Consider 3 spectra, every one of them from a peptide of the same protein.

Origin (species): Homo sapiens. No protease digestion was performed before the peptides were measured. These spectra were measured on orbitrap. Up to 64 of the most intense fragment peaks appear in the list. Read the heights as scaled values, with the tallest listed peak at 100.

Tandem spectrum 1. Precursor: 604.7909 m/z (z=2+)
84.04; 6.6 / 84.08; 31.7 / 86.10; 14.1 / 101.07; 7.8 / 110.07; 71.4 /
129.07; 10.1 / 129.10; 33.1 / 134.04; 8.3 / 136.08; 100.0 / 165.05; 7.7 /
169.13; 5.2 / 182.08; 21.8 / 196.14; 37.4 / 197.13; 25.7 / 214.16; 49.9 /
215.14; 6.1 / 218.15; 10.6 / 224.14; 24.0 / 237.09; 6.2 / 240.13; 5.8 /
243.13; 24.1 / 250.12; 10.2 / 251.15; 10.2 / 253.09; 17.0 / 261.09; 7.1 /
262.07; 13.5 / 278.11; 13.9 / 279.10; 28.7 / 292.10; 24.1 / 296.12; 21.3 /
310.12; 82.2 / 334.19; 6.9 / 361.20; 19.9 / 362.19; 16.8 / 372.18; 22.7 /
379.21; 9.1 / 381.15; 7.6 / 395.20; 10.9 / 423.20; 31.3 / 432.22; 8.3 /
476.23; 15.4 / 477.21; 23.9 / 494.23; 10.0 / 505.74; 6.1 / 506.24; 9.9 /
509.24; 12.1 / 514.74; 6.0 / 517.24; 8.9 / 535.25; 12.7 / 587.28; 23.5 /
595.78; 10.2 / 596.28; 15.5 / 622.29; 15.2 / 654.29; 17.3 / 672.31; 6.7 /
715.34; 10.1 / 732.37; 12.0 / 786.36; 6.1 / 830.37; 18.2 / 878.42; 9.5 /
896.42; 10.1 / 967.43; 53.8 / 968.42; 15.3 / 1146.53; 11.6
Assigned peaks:
84.04	Imm-Q-NH3
84.08	Imm-K-NH3
86.10	Imm-L/I
101.07	a(1)
110.07	Imm-H
136.08	Imm-Y
182.08	y(1)
214.16	a(2)
224.14	b(2)-H2O
251.15	int. IH
253.09	int. HD
278.11	y(2)-H2O
279.10	y(2)-NH3
296.12	y(2)
361.20	b(3)-H2O
362.19	b(3)-NH3
379.21	b(3)
381.15	int. HDQ
476.23	b(4)-H2O
477.21	b(4)-NH3
494.23	b(4)
505.74	b(8)-NH3(2+)
509.24	int. HDQK
535.25	int. DQKY
587.28	y(4)
595.78	parent-H2O(2+)
596.28	parent-NH3(2+)
622.29	b(5)
715.34	y(5)
732.37	b(6)-H2O
830.37	y(6)
896.42	b(7)-NH3
967.43	y(7)
Sequence: QIHDQKYNY
P(correct): 0.99

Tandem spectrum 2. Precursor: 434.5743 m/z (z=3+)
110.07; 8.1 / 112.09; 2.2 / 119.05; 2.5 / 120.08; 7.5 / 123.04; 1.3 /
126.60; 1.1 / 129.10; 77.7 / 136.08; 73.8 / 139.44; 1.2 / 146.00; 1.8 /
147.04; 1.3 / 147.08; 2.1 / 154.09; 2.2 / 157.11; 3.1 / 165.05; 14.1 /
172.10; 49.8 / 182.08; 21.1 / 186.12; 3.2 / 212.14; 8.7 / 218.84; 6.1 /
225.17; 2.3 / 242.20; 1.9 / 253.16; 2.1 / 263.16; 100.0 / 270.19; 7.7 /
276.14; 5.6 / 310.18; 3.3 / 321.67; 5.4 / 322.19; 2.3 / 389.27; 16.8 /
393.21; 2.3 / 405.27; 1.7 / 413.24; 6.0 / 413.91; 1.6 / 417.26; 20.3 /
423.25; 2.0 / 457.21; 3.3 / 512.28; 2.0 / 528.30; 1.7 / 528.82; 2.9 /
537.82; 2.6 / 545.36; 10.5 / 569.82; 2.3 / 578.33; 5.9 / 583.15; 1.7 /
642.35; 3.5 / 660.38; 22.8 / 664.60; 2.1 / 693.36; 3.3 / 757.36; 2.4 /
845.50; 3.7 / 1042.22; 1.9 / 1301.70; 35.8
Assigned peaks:
112.09	Imm-R-NH3
120.08	Imm-F
126.60	b(2)-H2O(2+)
136.08	Imm-Y
147.08	y(2)-NH3(2+)
182.08	y(1)
242.20	a(2)
253.16	b(2)-NH3
270.19	b(2)
310.18	y(2)
321.67	y(5)(2+)
322.19	b(5)-NH3(2+)
389.27	a(3)
393.21	y(3)-CH4SO
413.24	parent-CH4SO(3+)
417.26	b(3)
423.25	b(7)(2+)
457.21	y(3)
545.36	b(4)
578.33	y(5)-CH4SO
660.38	b(5)
693.36	y(6)-CH4SO
757.36	y(6)
845.50	b(7)
1301.70	parent
Sequence: RLFKDGKM(+15.99)KY
P(correct): 0.99

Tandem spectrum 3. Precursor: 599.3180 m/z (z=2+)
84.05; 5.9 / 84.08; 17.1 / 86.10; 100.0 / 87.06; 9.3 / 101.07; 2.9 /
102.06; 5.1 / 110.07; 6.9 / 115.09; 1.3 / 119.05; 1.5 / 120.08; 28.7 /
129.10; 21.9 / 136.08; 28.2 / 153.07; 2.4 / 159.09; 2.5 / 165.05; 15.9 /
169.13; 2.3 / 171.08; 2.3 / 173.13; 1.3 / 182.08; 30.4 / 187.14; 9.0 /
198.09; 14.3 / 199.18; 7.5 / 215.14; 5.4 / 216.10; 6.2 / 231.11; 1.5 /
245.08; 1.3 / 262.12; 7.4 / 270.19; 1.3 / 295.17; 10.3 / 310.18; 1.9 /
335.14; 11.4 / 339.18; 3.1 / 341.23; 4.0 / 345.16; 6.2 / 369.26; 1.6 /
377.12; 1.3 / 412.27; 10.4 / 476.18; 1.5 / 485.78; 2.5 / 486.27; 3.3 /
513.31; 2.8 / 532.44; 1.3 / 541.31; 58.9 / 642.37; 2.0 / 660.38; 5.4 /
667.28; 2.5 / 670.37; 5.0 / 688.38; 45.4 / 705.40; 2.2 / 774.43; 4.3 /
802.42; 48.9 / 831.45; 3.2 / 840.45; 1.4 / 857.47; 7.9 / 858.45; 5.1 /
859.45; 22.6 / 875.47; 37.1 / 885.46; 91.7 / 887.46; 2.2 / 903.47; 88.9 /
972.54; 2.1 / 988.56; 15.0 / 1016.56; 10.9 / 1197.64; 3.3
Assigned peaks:
84.05	Imm-E-H2O
86.10	Imm-L/I
87.06	Imm-N
102.06	Imm-E
120.08	Imm-F
136.08	Imm-Y
182.08	y(1)
187.14	int. TL-CO
198.09	int. NT-H2O
215.14	int. TL
216.10	int. NT
262.12	int. FN
270.19	b(2)
295.17	y(2)
341.23	b(3)
412.27	b(4)
513.31	a(5)
541.31	b(5)
660.38	a(6)
670.37	b(6)-H2O
688.38	b(6)
774.43	a(7)
802.42	b(7)
875.47	a(8)
885.46	b(8)-H2O
903.47	b(8)
988.56	a(9)
1016.56	b(9)
Sequence: RIAAEFNTLY
P(correct): 0.99

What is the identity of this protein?
Prostaglandin G/H synthase 2 (PTGS2, P35354).

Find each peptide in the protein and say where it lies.
RLFKDGKMKY (231-240), RIAAEFNTLY (362-371), QIHDQKYNY (382-390).

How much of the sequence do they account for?
Of 604 residues, they cover 29 (5%).